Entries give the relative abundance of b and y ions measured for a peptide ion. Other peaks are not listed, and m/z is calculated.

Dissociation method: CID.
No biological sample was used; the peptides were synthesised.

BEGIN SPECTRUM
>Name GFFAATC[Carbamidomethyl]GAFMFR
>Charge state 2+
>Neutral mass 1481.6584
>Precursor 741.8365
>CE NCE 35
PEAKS
[322.187,34%](y2) [352.166,18%](b3)
[423.203,34%](b4) [453.228,71%](y3)
[494.240,43%](b5) [495.220,36%](y8^2)
[530.739,10%](y9^2) [566.257,20%](y10^2)
[595.287,56%](b6) [600.296,100%](y4)
[639.792,50%](y11^2) [671.333,72%](y5)
[728.355,79%](y6) [755.318,28%](b7)
[812.340,27%](b8) [883.377,58%](b9)
[888.385,79%](y7) [989.433,95%](y8)
[1030.445,49%](b10) [1060.470,55%](y9)
[1131.507,26%](y10) [1161.486,38%](b11)
[1278.576,2%](y11) [1308.554,25%](b12)
END SPECTRUM

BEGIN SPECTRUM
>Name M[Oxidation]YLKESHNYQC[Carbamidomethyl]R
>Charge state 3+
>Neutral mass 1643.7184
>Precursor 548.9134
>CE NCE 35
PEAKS
[168.078,1%](y2^2) [175.119,2%](y1)
[311.106,12%](b2) [313.639,2%](y4^2)
[335.150,8%](y2) [341.167,1%](b5^2)
[370.661,5%](y5^2) [384.683,2%](b6^2)
[424.190,26%](b3) [439.190,42%](y6^2)
[453.213,23%](b7^2) [463.208,35%](y3)
[482.706,89%](y7^2) [510.234,51%](b8^2)
[552.285,1%](b4) [591.766,12%](b9^2)
[611.275,65%](y9^2) [626.271,53%](y4)
[655.795,6%](b10^2) [667.817,100%](y10^2)
[681.328,38%](b5) [735.811,5%](b11^2)
[740.314,84%](y5) [749.349,27%](y11^2)
[768.360,7%](b6) [877.373,3%](y6)
[905.419,8%](b7) [964.405,4%](y7)
[1019.461,1%](b8) [1093.448,2%](y8)
[1182.525,1%](b9)
END SPECTRUM

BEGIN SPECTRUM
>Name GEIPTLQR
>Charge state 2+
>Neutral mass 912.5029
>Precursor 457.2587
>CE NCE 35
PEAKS
[175.119,1%](y1) [187.071,7%](b2)
[259.158,1%](y4^2) [300.155,32%](b3)
[303.178,2%](y2) [307.685,16%](y5^2)
[364.227,22%](y6^2) [397.208,1%](b4)
[416.262,1%](y3) [428.748,1%](y7^2)
[498.256,1%](b5) [517.309,2%](y4)
[611.340,2%](b6) [614.362,100%](y5)
[727.446,6%](y6) [739.398,2%](b7)
END SPECTRUM

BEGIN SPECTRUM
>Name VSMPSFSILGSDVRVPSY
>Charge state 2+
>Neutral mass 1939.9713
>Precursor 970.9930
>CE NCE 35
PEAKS
[318.148,1%](b3) [366.166,37%](y3)
[415.201,1%](b4) [465.234,12%](y4)
[490.246,1%](y9^2) [502.233,1%](b5)
[603.330,1%](y11^2) [621.336,35%](y5)
[649.301,2%](b6) [720.380,43%](y13^2)
[720.404,43%](y6) [736.333,1%](b7)
[738.879,3%](b14^2) [763.896,1%](y14^2)
[788.414,5%](b15^2) [812.422,100%](y15^2)
[835.431,17%](y7) [849.417,3%](b8)
[877.943,38%](y16^2) [880.456,13%](b17^2)
[921.459,2%](y17^2) [922.463,18%](y8)
[962.502,2%](b9) [979.484,52%](y9)
[1019.523,2%](b10) [1092.568,44%](y10)
[1106.555,1%](b11) [1205.652,11%](y11)
[1221.582,8%](b12) [1292.684,20%](y12)
[1320.650,8%](b13) [1439.753,4%](y13)
[1476.752,17%](b14) [1526.785,2%](y14)
[1575.820,72%](b15) [1623.838,9%](y15)
[1754.878,1%](y16) [1841.910,1%](y17)
END SPECTRUM

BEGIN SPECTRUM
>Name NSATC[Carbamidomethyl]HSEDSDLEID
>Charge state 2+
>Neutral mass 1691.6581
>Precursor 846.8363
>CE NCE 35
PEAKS
[247.129,2%](y2) [273.119,1%](b3)
[374.167,1%](b4) [376.171,3%](y3)
[444.169,1%](b8^2) [489.255,2%](y4)
[501.683,1%](b9^2) [534.198,1%](b5)
[545.199,1%](b10^2) [580.241,1%](y10^2)
[602.712,4%](b11^2) [604.282,1%](y5)
[659.254,12%](b12^2) [671.257,1%](b6)
[691.314,3%](y6) [723.776,97%](b13^2)
[746.299,1%](y13^2) [758.289,3%](b7)
[780.318,100%](b14^2) [789.815,2%](y14^2)
[806.341,1%](y7) [887.331,4%](b8)
[935.384,1%](y8) [1002.358,6%](b9)
[1022.416,1%](y9) [1089.390,5%](b10)
[1159.475,1%](y10) [1204.417,8%](b11)
[1317.501,18%](b12) [1319.506,1%](y11)
[1420.553,2%](y12) [1446.544,22%](b13)
[1491.590,1%](y13) [1559.628,1%](b14)
END SPECTRUM

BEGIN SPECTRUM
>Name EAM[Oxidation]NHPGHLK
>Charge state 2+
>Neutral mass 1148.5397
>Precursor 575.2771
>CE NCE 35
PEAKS
[260.197,6%](y2) [397.256,13%](y3)
[445.682,19%](b8^2) [454.277,2%](y4)
[462.165,10%](b4) [475.237,20%](y8^2)
[551.330,100%](y5) [599.224,15%](b5)
[688.389,7%](y6) [753.298,5%](b7)
[802.432,9%](y7) [890.357,6%](b8)
[1003.441,11%](b9)
END SPECTRUM

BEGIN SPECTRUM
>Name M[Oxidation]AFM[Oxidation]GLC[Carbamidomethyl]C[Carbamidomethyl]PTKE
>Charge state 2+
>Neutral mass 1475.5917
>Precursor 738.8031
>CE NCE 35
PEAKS
[219.080,8%](b2) [276.155,20%](y2)
[366.148,32%](b3) [377.203,6%](y3)
[454.204,1%](y7^2) [474.256,93%](y4)
[513.184,32%](b4) [556.233,8%](y9^2)
[570.205,5%](b5) [629.767,66%](y10^2)
[634.286,62%](y5) [665.277,20%](b11^2)
[665.285,20%](y11^2) [683.289,50%](b6)
[794.317,77%](y6) [843.320,42%](b7)
[907.401,15%](y7) [964.423,100%](y8)
[1003.350,76%](b8) [1100.403,4%](b9)
[1111.458,61%](y9) [1201.451,45%](b10)
[1258.526,36%](y10) [1329.546,5%](b11)
[1329.564,5%](y11)
END SPECTRUM

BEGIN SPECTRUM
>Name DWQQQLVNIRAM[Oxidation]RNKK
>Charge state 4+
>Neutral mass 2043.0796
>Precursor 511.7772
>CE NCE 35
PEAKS
[147.113,1%](y1) [195.129,1%](y3^2)
[255.146,1%](y6^3) [273.180,1%](y4^2)
[275.208,2%](y2) [302.114,13%](b2)
[307.180,1%](y7^3) [344.875,1%](y8^3)
[346.697,1%](y5^2) [382.216,1%](y6^2)
[382.889,4%](y9^3) [389.251,1%](y3)
[415.912,5%](y10^3) [430.172,3%](b3)
[453.606,9%](y11^3) [460.266,1%](y7^2)
[496.293,20%](y12^3) [538.979,29%](y13^3)
[552.619,2%](b13^3) [558.231,1%](b4)
[573.830,4%](y9^2) [581.665,100%](y14^3)
[623.364,5%](y10^2) [633.332,5%](b15^3)
[643.692,1%](y15^3) [676.857,1%](b11^2)
[679.906,3%](y11^2) [686.289,2%](b5)
[692.387,1%](y5) [743.935,3%](y12^2)
[750.375,1%](b12^2) [763.424,1%](y6)
[799.373,2%](b6) [828.425,1%](b13^2)
[871.994,1%](y14^2) [885.447,1%](b14^2)
[898.442,1%](b7) [919.525,1%](y7)
[949.494,1%](b15^2) [1012.485,1%](b8)
[1032.609,1%](y8)
END SPECTRUM

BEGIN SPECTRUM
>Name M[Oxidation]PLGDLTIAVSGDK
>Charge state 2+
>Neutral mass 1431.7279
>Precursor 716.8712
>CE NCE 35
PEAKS
[245.095,11%](b2) [262.140,3%](y2)
[319.161,9%](y3) [345.195,1%](y7^2)
[358.180,25%](b3) [406.193,36%](y4)
[415.201,5%](b4) [452.261,1%](y9^2)
[505.262,26%](y5) [530.228,12%](b5)
[538.285,2%](y11^2) [576.299,49%](y6)
[594.827,16%](y12^2) [643.312,25%](b6)
[643.354,25%](y13^2) [689.383,49%](y7)
[744.360,4%](b7) [790.430,43%](y8)
[857.444,8%](b8) [903.515,25%](y9)
[928.481,6%](b9) [1018.542,18%](y10)
[1027.549,11%](b10) [1075.563,100%](y11)
[1114.581,3%](b11) [1171.603,2%](b12)
[1188.647,28%](y12) [1285.700,6%](y13)
[1286.630,11%](b13)
END SPECTRUM

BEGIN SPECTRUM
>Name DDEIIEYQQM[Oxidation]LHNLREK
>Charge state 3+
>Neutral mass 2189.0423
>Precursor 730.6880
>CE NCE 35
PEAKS
[231.061,3%](b2) [273.174,1%](y4^2)
[276.155,1%](y2) [330.195,1%](y5^2)
[360.104,15%](b3) [398.725,1%](y6^2)
[432.257,1%](y3) [455.267,2%](y7^2)
[473.188,11%](b4) [528.785,1%](y8^2)
[545.341,1%](y4) [586.272,4%](b5)
[592.814,3%](y9^2) [656.843,6%](y10^2)
[659.383,1%](y5) [715.314,3%](b6)
[738.375,5%](y11^2) [766.340,1%](b12^2)
[796.442,1%](y6) [802.896,53%](y12^2)
[859.438,100%](y13^2) [878.378,1%](b7)
[879.904,1%](b14^2) [909.526,1%](y7)
[915.980,25%](y14^2) [957.954,1%](b15^2)
[980.501,9%](y15^2) [1006.436,1%](b8)
[1022.476,1%](b16^2) [1056.562,1%](y8)
[1134.495,1%](b9) [1184.620,1%](y9)
[1281.530,1%](b10) [1312.679,1%](y10)
[1394.614,1%](b11) [1531.673,1%](b12)
[1717.869,1%](y13)
END SPECTRUM